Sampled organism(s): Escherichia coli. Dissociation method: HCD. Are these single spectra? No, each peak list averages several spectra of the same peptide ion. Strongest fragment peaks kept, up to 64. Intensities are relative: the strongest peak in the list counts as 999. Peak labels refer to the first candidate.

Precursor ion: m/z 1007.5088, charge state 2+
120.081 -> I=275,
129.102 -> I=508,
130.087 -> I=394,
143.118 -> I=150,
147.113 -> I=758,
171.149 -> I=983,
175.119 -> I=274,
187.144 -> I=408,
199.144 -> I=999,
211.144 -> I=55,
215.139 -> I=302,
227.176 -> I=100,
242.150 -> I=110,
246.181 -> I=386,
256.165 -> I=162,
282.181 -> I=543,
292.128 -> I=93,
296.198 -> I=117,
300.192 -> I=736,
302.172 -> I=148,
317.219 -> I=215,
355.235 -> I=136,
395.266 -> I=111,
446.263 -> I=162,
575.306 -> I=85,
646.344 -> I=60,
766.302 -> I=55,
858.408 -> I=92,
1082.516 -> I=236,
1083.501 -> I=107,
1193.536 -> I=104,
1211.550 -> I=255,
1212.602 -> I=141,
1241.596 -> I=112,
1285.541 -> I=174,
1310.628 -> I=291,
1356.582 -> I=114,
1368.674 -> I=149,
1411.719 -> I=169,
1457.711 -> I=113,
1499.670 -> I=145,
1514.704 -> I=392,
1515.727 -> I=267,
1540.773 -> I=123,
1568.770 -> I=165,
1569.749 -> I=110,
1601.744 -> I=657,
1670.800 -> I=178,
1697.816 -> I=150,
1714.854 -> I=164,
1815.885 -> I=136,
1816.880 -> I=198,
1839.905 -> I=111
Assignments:
147.113	y1+ +K
246.181	y2+ +V
317.219	y3+ +A
446.263	y4+ +E
575.306	y5+ +E
646.344	y6+ +A
1211.550	y11+
1310.628	y12+ +V
1457.711	y13+ +F
1514.704	y14+ +G
1601.744	y15+ +S
1714.854	y16+ +L
1815.885	y17+ +T
199.144	b2+ +VV
300.192	b3+ +T
1368.674	b13+
1568.770	b15+ +AE
1697.816	b16+ +E
129.102	y1-H2O+
130.087	y1-NH3+
1193.536	y11-H2O+
282.181	b3-H2O+
395.266	b4-H2O+
171.149	a2+
1540.773	a15+
187.144	int(TL-CO)
215.139	int(TL)
292.128	int(SGF)
302.172	int(TLS)
120.081	imm. F
1515.727	y14+ isotope
1569.749	b15+ isotope
1816.880	y17+ isotope
Likeliest peptide: VVTLSGFVESQAQAEEAVK + a sodium ion in place of a proton (+21.982 Da) (site open), very high
From protein: Osmotically-inducible protein Y (osmY, P0AFH8)
Location: 86-104
Taxon: Escherichia coli